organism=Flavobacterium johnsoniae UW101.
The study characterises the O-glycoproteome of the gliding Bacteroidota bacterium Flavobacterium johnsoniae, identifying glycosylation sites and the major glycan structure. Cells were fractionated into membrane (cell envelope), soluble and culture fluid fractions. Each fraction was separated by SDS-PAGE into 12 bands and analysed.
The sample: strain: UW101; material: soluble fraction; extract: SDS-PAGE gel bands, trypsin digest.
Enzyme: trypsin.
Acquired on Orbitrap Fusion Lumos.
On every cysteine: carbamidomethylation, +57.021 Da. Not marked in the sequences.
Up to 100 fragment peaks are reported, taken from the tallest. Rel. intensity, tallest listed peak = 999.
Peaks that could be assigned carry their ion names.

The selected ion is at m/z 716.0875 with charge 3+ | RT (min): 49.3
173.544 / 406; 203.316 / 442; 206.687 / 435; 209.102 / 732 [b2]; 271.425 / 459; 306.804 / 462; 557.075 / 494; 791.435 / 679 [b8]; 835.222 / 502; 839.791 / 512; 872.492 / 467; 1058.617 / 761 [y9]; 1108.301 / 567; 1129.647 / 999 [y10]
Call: AHGADLILLIAAVLTREEIK (60%)
Observed mass: 2145.241 Da